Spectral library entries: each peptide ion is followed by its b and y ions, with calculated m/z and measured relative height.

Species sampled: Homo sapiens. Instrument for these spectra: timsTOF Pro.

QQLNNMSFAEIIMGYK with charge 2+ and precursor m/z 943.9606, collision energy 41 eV
BEGIN PEAKS
257.124,"1000" "b2"
1071.554,"750" "y9"
484.251,"737" "b4"
1158.586,"710" "y10"
498.238,"665" "y4"
367.198,"658" "y3"
598.294,"638" "b5"
611.322,"585" "y5"
1276.599,"506" "b11"
1289.627,"415" "y11"
853.449,"408" "y7"
724.406,"322" "y6"
1517.713,"171" "y13"
816.367,"158" "b7"
END PEAKS

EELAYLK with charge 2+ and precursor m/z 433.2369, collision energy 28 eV
BEGIN PEAKS
607.381,"1000" "y5"
494.297,"937" "y4"
260.197,"867" "y2"
423.260,"418" "y3"
736.424,"405" "y6"
END PEAKS

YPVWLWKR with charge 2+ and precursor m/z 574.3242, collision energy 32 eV
BEGIN PEAKS
659.355,"1000" "b5"
546.271,"577" "b4"
360.192,"547" "b3"
887.525,"489" "y6"
984.578,"423" "y7"
788.457,"350" "y5"
END PEAKS

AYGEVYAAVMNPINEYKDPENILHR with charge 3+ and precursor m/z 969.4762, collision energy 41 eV
BEGIN PEAKS
878.484,"1000" "y7"
1112.563,"917" "y19²⁺"
754.341,"789" "b7"
520.240,"624" "b5"
869.450,"613" "y14²⁺"
421.172,"583" "b4"
1194.094,"567" "y20²⁺"
991.991,"531" "y16²⁺"
683.304,"500" "b6"
926.471,"495" "y15²⁺"
1041.526,"469" "y17²⁺"
993.511,"459" "y8"
924.446,"443" "b9"
1308.150,"376" "y22²⁺"
1077.044,"294" "y18²⁺"
1243.628,"278" "y21²⁺"
825.378,"232" "b8"
END PEAKS

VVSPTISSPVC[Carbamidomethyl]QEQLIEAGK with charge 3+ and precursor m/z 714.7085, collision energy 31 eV
BEGIN PEAKS
887.483,"1000" "y8"
588.290,"798" "y10²⁺"
773.383,"681" "y14²⁺"
1015.542,"617" "y9"
729.867,"436" "y13²⁺"
630.382,"351" "y6"
686.350,"351" "y12²⁺"
1175.573,"335" "y10"
484.277,"292" "b5"
1127.577,"292" "b11"
758.441,"277" "y7"
771.425,"223" "b8"
684.393,"218" "b7"
END PEAKS

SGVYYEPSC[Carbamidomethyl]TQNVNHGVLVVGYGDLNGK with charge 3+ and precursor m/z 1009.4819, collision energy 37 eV
BEGIN PEAKS
1003.457,"1000" "b18²⁺"
570.256,"887" "b5"
1102.526,"655" "b20²⁺"
1164.574,"631" "y22²⁺"
922.463,"619" "y9"
1131.036,"583" "b21²⁺"
603.310,"577" "y6"
1310.627,"548" "y24²⁺"
1392.158,"536" "y25²⁺"
699.298,"524" "b6"
1229.095,"476" "y23²⁺"
407.193,"399" "b4"
1212.568,"369" "b22²⁺"
883.383,"286" "b8"
796.351,"280" "b7"
1052.991,"250" "b19²⁺"
1134.615,"77" "y11"
END PEAKS

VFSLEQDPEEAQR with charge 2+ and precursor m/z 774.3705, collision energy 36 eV
BEGIN PEAKS
972.438,"1000" "y8"
1301.597,"791" "y11"
632.300,"706" "y5"
1101.481,"597" "y9"
247.144,"520" "b2"
729.353,"512" "y6"
334.176,"504" "b3"
819.388,"450" "b7"
844.380,"426" "y7"
1174.526,"326" "b10"
503.257,"318" "y4"
END PEAKS

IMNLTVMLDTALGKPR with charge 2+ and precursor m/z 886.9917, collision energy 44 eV
BEGIN PEAKS
1101.609,"1000" "y10"
970.568,"852" "y9"
472.259,"641" "b4"
359.175,"594" "b3"
1301.725,"594" "y12"
1200.677,"516" "y11"
742.457,"406" "y7"
857.484,"406" "y8"
1203.611,"383" "b11"
573.307,"320" "b5"
641.409,"203" "y6"
END PEAKS

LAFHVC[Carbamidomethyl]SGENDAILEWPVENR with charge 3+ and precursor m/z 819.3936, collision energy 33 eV
BEGIN PEAKS
615.764,"1000" "b11²⁺"
418.204,"563" "y3"
614.326,"541" "y5"
521.769,"520" "y8²⁺"
929.448,"506" "y7"
1301.558,"463" "b12"
1042.532,"424" "y8"
517.273,"381" "y4"
921.928,"372" "b16²⁺"
1414.642,"359" "b13"
651.283,"346" "b12²⁺"
469.256,"342" "b4"
1155.616,"320" "y9"
800.405,"294" "y6"
501.229,"286" "b9²⁺"
1656.769,"208" "b15"
707.825,"95" "b13²⁺"
END PEAKS

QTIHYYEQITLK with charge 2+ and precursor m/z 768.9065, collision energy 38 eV
BEGIN PEAKS
602.387,"1000" "y5"
343.198,"905" "b3"
731.430,"884" "y6"
935.426,"842" "b7"
894.493,"832" "y7"
643.320,"790" "b5"
1057.556,"631" "y8"
480.257,"316" "b4"
1194.615,"200" "y9"
END PEAKS